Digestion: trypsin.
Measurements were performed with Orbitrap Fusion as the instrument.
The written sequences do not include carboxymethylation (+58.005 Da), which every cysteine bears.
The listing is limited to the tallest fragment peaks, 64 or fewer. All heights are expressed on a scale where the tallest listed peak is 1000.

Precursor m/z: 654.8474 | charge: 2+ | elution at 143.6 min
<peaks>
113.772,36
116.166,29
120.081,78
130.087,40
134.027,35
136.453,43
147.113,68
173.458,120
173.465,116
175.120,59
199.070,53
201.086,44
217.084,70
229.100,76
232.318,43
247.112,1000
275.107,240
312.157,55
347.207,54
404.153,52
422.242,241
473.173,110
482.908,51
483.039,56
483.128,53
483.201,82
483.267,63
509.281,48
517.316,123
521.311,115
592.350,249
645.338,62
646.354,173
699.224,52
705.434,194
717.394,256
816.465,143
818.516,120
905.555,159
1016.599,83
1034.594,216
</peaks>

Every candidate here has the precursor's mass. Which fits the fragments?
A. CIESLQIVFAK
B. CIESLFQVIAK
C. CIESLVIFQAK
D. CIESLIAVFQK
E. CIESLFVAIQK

It's D: CIESLIAVFQK. The number of matched b and y ions is 7 for A, 7 for B, 7 for C, 10 for D and 7 for E.

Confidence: firm, 99%
Fragment ions: 147.113 (y1), 422.242 (y3), 521.311 (y4), 592.350 (y5), 705.434 (y6), 818.516 (y7), 905.555 (y8), 1034.594 (y9), 275.107 (b2), 404.153 (b3), 130.087 (y1-NH3), 473.173 (b4-H2O), 134.027 (a1), 247.112 (a2), 217.084 (int(ES)), 120.081 (imm(F))